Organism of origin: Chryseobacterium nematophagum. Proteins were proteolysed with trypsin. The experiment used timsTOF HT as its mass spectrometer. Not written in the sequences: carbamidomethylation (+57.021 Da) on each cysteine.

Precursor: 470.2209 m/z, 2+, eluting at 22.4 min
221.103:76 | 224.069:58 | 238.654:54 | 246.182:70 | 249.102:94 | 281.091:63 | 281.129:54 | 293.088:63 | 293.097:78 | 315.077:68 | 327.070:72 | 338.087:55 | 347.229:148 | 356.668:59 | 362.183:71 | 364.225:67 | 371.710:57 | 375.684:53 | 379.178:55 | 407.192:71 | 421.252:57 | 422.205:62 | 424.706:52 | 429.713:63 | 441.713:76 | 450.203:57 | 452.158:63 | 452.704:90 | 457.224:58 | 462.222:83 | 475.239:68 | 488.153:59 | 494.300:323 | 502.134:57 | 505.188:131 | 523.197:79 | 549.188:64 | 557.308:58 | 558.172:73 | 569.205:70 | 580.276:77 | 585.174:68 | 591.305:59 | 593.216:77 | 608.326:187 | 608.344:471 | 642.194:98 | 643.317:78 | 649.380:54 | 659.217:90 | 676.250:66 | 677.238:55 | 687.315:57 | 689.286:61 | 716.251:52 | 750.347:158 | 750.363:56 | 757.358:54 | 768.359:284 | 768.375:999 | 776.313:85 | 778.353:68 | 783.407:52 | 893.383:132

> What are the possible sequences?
{"GNCNFTVK": "99%"}

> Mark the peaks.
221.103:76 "unknown" | 224.069:58 "unknown" | 238.654:54 "unknown" | 246.182:70 "y2" | 249.102:94 "unknown" | 281.091:63 "unknown" | 281.129:54 "unknown" | 293.088:63 "unknown" | 293.097:78 "unknown" | 315.077:68 "b3-NH3" | 327.070:72 "unknown" | 338.087:55 "unknown" | 347.229:148 "y3" | 356.668:59 "unknown" | 362.183:71 "unknown" | 364.225:67 "unknown" | 371.710:57 "unknown" | 375.684:53 "y6-H2O++" | 379.178:55 "unknown" | 407.192:71 "unknown" | 421.252:57 "unknown" | 422.205:62 "unknown" | 424.706:52 "unknown" | 429.713:63 "unknown" | 441.713:76 "y7++" | 450.203:57 "unknown" | 452.158:63 "unknown" | 452.704:90 "unknown" | 457.224:58 "unknown" | 462.222:83 "unknown" | 475.239:68 "unknown" | 488.153:59 "unknown" | 494.300:323 "y4" | 502.134:57 "unknown" | 505.188:131 "unknown" | 523.197:79 "internal-CNFT" | 549.188:64 "unknown" | 557.308:58 "unknown" | 558.172:73 "unknown" | 569.205:70 "unknown" | 580.276:77 "unknown" | 585.174:68 "unknown" | 591.305:59 "unknown" | 593.216:77 "b5" | 608.326:187 "unknown" | 608.344:471 "y5" | 642.194:98 "unknown" | 643.317:78 "unknown" | 649.380:54 "unknown" | 659.217:90 "unknown" | 676.250:66 "b6-H2O" | 677.238:55 "b6-NH3" | 687.315:57 "unknown" | 689.286:61 "unknown" | 716.251:52 "unknown" | 750.347:158 "unknown" | 750.363:56 "y6-H2O" | 757.358:54 "unknown" | 768.359:284 "unknown" | 768.375:999 "y6" | 776.313:85 "b7-NH3" | 778.353:68 "unknown" | 783.407:52 "unknown" | 893.383:132 "unknown"

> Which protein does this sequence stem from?
T9SS C-terminal target domain-containing protein (D1631_12965, A0A3M7TKP2), residues 466 to 473; it is shared, with other genes numbering 1.

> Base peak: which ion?
mz=768.375; ion=y6; description=the last 6 residues (CNFTVK), charge 1+

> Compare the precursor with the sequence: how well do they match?
The calculated value is m/z 470.2213, and the resulting error is -0.8 ppm.

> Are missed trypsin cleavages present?
None were missed.